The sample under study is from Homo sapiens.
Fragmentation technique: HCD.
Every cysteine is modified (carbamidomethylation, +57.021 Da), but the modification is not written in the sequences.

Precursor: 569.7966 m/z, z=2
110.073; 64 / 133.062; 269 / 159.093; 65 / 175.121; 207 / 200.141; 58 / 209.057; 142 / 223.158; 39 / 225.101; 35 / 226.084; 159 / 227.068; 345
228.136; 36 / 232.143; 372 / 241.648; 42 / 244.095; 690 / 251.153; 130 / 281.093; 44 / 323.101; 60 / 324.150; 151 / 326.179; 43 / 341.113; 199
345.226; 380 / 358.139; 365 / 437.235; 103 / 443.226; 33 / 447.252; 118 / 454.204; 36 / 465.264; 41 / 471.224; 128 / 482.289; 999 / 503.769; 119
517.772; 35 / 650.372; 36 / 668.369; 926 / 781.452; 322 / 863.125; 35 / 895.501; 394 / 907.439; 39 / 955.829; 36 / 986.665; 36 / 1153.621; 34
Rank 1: DQNLWHIGR
Confidence: confident, 99%
Modifications: none; Formula: C50H75N17O14; Intensity explained: 86%; Protein's organism: Homo sapiens; Stretches of unproven order: D1-Q2
Matched peaks: y1 175.121, y2 232.143, y3 345.226, y4 482.289, y4++ 241.648, y5 668.369, y6 781.452, y7 895.501, b2 244.095, b3 358.139, b4 471.224, y4-NH3 465.264, y8-NH3++ 503.769, b2-H2O 226.084, b2-NH3 227.068, b3-NH3 341.113, a4 443.226, int NL-CO 200.141, int HI-CO 223.158, int NL 228.136, int HI 251.153, int WH 324.150, int LWH 437.235, immonium H 110.073, immonium W 159.093